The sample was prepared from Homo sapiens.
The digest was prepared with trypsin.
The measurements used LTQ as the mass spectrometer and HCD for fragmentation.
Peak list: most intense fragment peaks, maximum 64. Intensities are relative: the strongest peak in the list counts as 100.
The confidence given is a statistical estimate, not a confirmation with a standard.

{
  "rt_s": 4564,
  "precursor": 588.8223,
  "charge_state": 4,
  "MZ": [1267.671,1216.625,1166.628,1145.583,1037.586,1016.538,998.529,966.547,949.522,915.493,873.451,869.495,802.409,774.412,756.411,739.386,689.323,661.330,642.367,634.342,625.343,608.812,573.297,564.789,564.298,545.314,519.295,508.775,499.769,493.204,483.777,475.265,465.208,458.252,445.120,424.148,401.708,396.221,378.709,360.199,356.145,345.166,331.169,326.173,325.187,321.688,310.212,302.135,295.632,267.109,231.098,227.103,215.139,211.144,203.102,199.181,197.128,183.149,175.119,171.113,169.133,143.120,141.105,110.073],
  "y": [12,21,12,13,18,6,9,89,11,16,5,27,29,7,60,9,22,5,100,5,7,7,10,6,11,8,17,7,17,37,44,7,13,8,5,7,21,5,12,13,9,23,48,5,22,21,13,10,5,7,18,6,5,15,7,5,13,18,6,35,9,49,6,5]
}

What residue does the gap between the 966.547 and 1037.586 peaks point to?
A difference of 71.039 is observed; it matches alanine (A), residue mass 71.037.

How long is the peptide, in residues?
21 residues in total.

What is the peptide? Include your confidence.
VAPEEHPVLLTEAPLNPK[Carbamidomethyl]ANR, probability 0.90

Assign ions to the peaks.
110.073 [imm. H], 143.120 [a(2)], 169.133 [internal PV-CO], 171.113 [b(2)], 175.119 [y(1)], 183.149 [internal PL-CO], 197.128 [internal PV], 203.102 [internal TE-CO], 211.144 [internal PL], 215.139 [internal LT], 227.103 [internal PE], 231.098 [internal TE], 267.109 [internal EH], 302.135 [internal TEA], 310.212 [internal PVL], 321.688 [y(5)++], 325.187 [internal PLN], 356.145 [internal PEE], 360.199 [y(3)], 378.709 [y(6)++], 396.221 [internal APLN], 475.265 [y(8)-NH3++], 483.777 [y(8)++], 493.204 [internal PEEH], 519.295 [y(9)++], 545.314 [y(4)], 625.343 [y(5)-NH3], 634.342 [y(11)++], 642.367 [y(5)], 689.323 [internal PEEHPV], 739.386 [y(6)-NH3], 756.411 [y(6)], 869.495 [y(7)], 949.522 [y(8)-NH3], 966.547 [y(8)], 1037.586 [y(9)], 1166.628 [y(10)], 1267.671 [y(11)]

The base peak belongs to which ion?
The m/z 642.367 peak is y(5), meaning the last 5 residues (PKANR), charge 1+.

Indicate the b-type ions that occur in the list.
b2.

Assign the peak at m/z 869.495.
m/z 869.495 represents y(7), namely the last 7 residues (LNPKANR), charge 1+.

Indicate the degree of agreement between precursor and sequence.
The theoretical value, m/z 588.8222, yields a relative error of +0.1 ppm.